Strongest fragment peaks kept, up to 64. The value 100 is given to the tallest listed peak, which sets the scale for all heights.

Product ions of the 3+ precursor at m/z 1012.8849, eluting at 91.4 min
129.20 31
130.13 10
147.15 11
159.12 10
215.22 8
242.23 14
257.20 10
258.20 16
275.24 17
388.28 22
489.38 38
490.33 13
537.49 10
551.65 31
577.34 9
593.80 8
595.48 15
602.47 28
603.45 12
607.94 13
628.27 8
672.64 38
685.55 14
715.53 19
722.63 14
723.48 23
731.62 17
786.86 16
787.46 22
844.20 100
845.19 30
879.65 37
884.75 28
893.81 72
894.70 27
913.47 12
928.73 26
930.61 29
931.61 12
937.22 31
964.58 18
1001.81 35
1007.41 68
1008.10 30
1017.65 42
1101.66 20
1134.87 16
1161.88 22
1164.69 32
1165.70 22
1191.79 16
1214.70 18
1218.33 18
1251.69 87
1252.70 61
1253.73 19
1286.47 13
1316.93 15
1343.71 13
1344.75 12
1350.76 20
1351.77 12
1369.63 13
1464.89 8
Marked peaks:
y1-H2O	129.20
y1	147.15
y2-H2O	257.20
y2-NH3	258.20
y2	275.24
y3	388.28
y4	489.38
y4 M+1	490.33
b9^2	551.65
b5-H2O	577.34
b5	595.48
y5	602.47
y5 M+1	603.45
b10^2	607.94
b11^2	672.64
y6	715.53
b6	723.48
b13^2	786.86
b14^2	844.20
b15-H2O^2	884.75
b15^2	893.81
y8	930.61
y8 M+1	931.61
b16^2	937.22
b8	964.58
b17-H2O^2	1001.81
y9	1017.65
b9	1101.66
b20^2	1161.88
y10	1164.69
y10 M+1	1165.70
b10	1214.70
b21^2	1218.33
y11	1251.69
y11 M+1	1252.70
y22^2	1286.47
b11	1343.71
b11 M+1	1344.75
y13	1464.89
Ranking:
1. [-17.0265]-QLLKEQLQHLETQNVSFSSQILTLQK (prob. 0.99)
Intensity explained: 69% | Bond coverage: 19 of 25

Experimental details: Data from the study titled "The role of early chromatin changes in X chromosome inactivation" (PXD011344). Sampled organism(s): Mus musculus. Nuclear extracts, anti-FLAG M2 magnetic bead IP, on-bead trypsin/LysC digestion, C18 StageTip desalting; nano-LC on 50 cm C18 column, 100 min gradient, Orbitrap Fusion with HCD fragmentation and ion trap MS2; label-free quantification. Digestion enzyme: trypsin. Fragment spectra were generated by HCD and measured on Orbitrap Fusion. MS2 resolution: low (0.5 m/z tolerance).